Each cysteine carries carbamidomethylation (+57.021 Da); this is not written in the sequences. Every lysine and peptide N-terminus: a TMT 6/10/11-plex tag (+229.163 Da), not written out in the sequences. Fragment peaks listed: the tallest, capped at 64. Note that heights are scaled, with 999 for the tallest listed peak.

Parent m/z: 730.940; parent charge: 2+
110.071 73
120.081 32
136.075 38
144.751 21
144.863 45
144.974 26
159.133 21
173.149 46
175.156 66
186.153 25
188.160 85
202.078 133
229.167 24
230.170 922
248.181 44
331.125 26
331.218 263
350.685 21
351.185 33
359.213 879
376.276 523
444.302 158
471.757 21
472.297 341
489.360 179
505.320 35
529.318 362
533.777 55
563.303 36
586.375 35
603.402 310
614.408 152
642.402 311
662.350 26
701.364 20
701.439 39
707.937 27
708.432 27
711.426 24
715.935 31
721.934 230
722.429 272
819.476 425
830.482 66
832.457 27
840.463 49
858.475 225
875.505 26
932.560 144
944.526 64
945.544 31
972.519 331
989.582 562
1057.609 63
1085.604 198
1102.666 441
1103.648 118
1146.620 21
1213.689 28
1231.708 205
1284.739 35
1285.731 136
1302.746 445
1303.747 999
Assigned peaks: whole tag = 230.170, b_1 = 359.213, y_7 = 989.582, y_1 = 376.276, y_8 = 1102.666, y_5 = 819.476, b_3 = 529.318, b_2 = 472.297, b_7 = 972.519, b_4 = 642.402, y_3 = 603.402, precursor-NH3^2 = 722.429, a_1 = 331.218, precursor-H2O^2 = 721.934, b_6 = 858.475, b_8 = 1085.604, y_2 = 489.360, a_2 = 444.302, a_4 = 614.408, y_6 = 932.560, a_6 = 830.482, a_7 = 944.526, a_8 = 1057.609, b_6-H2O = 840.463, y_3-NH3 = 586.375, int SEN = 331.125, b_5-H2O = 711.426
Possible peptides:
* EIGLSENLK	confident
Calculated mass: 1459.8652 Da; Cleavages seen: 7 of 8; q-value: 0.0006; Measured neutral mass: 1459.865 Da

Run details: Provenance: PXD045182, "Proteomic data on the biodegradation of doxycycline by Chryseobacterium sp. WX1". The biological material was derived from Chryseobacterium sp. P567. Sample details: strain: WX1; material: cells; time: 24 h; medium: doxycycline degradation medium. The enzyme used for digestion was trypsin. The measurements used Orbitrap Exploris 480 as the mass spectrometer and HCD for fragmentation.